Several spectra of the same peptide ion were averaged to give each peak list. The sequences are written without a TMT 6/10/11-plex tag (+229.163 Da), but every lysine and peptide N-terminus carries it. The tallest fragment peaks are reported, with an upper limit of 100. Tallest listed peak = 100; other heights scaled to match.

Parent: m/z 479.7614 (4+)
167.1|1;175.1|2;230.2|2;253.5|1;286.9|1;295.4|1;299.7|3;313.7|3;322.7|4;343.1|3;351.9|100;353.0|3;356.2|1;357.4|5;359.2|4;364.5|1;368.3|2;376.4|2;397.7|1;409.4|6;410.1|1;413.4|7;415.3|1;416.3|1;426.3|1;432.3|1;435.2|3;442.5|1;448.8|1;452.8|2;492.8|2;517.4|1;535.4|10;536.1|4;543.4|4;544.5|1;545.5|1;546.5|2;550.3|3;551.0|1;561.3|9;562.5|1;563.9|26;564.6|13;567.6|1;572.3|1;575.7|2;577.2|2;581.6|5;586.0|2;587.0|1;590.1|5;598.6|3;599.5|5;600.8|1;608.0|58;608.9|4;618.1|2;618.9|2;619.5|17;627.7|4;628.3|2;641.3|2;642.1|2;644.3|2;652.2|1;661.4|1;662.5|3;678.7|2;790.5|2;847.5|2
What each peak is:
351.9 → y4++
359.2 → b1
409.4 → y5++
535.4 → y7++
543.4 → b3-H2O
544.5 → b3-H2O 13C
550.3 → b8++
561.3 → b3
562.5 → b3 13C
563.9 → y8++
608.0 → b9++
662.5 → b4
847.5 → b6
Peptide call: ETTTQGHDDLGKR - firm, 99%
Modifications: only the fixed ones | Molecular formula: C74[13C]8H136N22[15N]2O28 | Matched intensity: 60% | From protein: Fructose-bisphosphate aldolase, cytoplasmic isozyme (P08440) | Stretches of unproven order: H7-D8, L10-R13

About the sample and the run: The sample was taken from Zea mays. Fragmentation mode: CID. Low-resolution MS/MS; allow 0.5 m/z on fragment masses.